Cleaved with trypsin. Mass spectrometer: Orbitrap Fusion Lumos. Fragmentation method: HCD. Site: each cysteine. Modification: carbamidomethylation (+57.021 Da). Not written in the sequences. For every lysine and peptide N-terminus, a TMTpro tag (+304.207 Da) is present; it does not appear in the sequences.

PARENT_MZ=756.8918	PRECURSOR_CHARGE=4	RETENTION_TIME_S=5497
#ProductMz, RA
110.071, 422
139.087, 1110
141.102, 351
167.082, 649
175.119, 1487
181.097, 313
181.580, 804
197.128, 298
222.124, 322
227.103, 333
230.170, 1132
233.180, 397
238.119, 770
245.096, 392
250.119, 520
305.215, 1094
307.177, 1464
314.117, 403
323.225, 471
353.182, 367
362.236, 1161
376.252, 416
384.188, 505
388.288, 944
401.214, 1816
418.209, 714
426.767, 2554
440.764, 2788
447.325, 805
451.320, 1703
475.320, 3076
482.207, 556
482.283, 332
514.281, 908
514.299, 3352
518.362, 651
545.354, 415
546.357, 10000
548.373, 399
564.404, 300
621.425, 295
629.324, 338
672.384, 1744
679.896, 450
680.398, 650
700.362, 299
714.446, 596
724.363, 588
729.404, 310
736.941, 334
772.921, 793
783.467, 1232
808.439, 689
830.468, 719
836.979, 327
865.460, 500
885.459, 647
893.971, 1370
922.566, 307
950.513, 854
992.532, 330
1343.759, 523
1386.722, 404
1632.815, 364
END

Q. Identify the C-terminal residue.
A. Residue: arginine (R).

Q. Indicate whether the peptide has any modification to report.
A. Yes, the peptide has phosphorylation on S6 and oxidation on M8.

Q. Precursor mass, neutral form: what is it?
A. 3023.538 Da, obtained as 4 × (m/z − 1.00728).

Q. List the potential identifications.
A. GIAPAS[+79.9663]PM[+15.9949]LGNASNPNKADIPER
How sure: 0.99

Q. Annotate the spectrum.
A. y1 at 175.119 | int(PE) at 227.103 | int(PM[+15.9949]) at 245.096 | cleaved tag at 305.215 | b1 at 362.236 | y3-NH3 at 384.188 | y3 at 401.214 | a2 at 447.325 | b2 at 475.320 | y4 at 514.299 | a3 at 518.362 | b3 at 546.357 | y5 at 629.324 | y9^2 at 672.384 | y6 at 700.362 | b5 at 714.446 | y10^2 at 729.404 | y11^2 at 772.921 | b6-H3PO4 at 783.467 | y12^2 at 808.439 | int(PNKAD) at 830.468 | y13^2 at 865.460 | y14-NH3^2 at 885.459 | y14^2 at 893.971 | y15^2 at 950.513 | y9 at 1343.759

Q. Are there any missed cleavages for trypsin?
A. Cleavage was missed after K17, for a total of 1.

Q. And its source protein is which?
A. MAP/microtubule affinity-regulating kinase 3 (MARK3, P27448), residues 464 to 486.

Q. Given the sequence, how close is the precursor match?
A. Expected m/z 756.8922; deviation -0.5 ppm.